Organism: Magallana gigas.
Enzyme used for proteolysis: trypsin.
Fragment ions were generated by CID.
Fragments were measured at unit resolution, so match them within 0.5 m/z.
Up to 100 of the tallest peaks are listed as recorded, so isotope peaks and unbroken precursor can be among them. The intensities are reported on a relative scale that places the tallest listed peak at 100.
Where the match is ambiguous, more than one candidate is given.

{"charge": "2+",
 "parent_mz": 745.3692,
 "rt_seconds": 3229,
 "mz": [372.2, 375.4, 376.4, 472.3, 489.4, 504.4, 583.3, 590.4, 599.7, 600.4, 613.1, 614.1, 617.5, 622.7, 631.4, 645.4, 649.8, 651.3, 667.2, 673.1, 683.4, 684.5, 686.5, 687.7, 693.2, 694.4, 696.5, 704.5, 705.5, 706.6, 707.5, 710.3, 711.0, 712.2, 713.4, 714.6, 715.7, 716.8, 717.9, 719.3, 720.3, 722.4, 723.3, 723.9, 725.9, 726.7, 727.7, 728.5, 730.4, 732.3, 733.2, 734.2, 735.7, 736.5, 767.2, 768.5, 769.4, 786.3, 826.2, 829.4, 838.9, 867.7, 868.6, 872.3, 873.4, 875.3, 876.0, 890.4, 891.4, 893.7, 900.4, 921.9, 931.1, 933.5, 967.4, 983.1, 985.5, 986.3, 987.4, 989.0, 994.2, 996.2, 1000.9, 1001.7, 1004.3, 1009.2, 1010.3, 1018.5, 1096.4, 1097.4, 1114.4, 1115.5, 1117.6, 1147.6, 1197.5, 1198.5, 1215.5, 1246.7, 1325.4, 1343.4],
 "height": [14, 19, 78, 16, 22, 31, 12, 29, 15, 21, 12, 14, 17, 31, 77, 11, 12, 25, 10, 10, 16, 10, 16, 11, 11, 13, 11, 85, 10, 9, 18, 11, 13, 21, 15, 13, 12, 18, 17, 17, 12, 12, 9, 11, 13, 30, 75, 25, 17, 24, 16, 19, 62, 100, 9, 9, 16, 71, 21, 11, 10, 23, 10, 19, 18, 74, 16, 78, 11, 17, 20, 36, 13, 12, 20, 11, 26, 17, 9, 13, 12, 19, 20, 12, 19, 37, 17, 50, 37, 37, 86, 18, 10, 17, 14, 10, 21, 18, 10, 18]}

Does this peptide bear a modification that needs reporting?
No, none to report.

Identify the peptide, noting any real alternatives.
DINEQWNTLTQK [0.99]

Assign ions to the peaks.
y3 (376.4), y4 (489.4), y5 (590.4), y6 (704.5), y7 (890.4), y8 (1018.5), y9 (1147.6), y10^2+ (631.4), b5 (600.4), b6 (786.3), b7 (900.4), b9 (1114.4), b10 (1215.5), b5-NH3 (583.3), b6-NH3 (769.4), b9-H2O (1096.4), b10-H2O (1197.5), b4 or y4-NH3 (472.3), p-H2O^2+ (736.5), y6 isotope (705.5), y7 isotope (891.4), b9 isotope (1115.5), b10-H2O isotope (1198.5)

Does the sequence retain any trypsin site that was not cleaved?
None present.

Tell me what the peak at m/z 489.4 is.
For m/z 489.4, the assignment is y4: the last 4 residues (LTQK), charge 1+.